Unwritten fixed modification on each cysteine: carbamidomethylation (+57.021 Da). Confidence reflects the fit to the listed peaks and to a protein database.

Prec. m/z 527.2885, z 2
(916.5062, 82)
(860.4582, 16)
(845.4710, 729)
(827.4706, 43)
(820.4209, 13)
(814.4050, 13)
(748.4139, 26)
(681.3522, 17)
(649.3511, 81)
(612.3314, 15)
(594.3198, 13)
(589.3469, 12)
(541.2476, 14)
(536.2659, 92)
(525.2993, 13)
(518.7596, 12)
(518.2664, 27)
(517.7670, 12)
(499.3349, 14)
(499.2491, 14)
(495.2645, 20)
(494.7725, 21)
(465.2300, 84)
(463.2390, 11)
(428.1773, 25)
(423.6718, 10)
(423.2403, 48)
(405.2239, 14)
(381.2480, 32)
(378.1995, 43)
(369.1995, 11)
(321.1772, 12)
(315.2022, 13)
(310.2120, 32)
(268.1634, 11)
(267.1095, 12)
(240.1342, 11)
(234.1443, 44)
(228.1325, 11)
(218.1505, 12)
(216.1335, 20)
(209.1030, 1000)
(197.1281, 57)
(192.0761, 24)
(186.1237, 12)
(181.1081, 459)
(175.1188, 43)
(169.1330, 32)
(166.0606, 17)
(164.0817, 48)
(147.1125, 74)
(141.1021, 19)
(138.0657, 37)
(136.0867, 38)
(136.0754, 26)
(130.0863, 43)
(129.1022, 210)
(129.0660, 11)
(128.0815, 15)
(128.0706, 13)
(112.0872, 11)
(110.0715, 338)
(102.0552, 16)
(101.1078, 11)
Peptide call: HAPVIASGSSK
Match probability: 0.99
Mods: none
Formula: C45H76N14O15
Calculated mass: 1052.5615 Da
Matched intensity: 84%
Cleavages seen: 10 of 10
Residues the ladder does not order: none
Peak assignments: 147.1125 y1, 234.1443 y2, 321.1772 y3, 378.1995 y4, 465.2300 y5, 536.2659 y6, 649.3511 y7, 748.4139 y8, 845.4710 y9, 423.2403 y9++, 916.5062 y10, 209.1030 b2, 405.2239 b4, 589.3469 b6, 129.1022 y1-H2O, 130.0863 y1-NH3, 216.1335 y2-H2O, 181.1081 a2, 169.1330 int. PV-CO, 197.1281 int. PV, 268.1634 int. APV, 310.2120 int. PVI, 381.2480 int. APVI, 525.2993 int. PVIASG, 101.1078 K immonium, 110.0715 H immonium

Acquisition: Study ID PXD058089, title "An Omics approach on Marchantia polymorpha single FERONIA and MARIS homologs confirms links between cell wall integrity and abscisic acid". Source species: Marchantia polymorpha. Recorded for this sample: run type: fraction series; material: thallus with rhizoids; pooled conditions: Tak-1, Tak-2, Mpfer-1, Mpmri-1; extract: strong cation exchange fractionation; fraction: SCX fraction 8. Protease: trypsin. These are HCD spectra acquired on Q Exactive Plus.